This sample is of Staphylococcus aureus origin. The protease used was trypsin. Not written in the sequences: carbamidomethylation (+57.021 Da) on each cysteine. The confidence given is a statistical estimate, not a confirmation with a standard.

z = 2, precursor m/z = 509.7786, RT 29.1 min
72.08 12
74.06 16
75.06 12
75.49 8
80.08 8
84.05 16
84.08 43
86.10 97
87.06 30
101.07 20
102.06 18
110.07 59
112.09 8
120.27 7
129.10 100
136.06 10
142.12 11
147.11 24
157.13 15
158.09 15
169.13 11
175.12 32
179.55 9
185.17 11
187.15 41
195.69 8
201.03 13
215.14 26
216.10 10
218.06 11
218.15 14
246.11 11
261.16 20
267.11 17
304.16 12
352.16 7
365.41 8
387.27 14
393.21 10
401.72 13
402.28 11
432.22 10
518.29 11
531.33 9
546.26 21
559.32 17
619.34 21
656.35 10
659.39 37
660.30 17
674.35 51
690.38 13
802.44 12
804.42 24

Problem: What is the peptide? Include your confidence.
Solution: LTNATASVNK
ID confidence: almost certain, 99%

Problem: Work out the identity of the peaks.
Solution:
147.11 → y1+ +K
261.16 → y2+ +N
518.29 → y5+ +ASV
619.34 → y6+ +T
690.38 → y7+ +A
804.42 → y8+ +N
215.14 → b2+ +LT
129.10 → y1-H2O+
187.15 → a2+
72.08 → imm(V)
74.06 → imm(T)
84.08 → imm(K-NH3)
86.10 → imm(L/I)
87.06 → imm(N)

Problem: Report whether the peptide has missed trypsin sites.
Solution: Missed cleavages: none.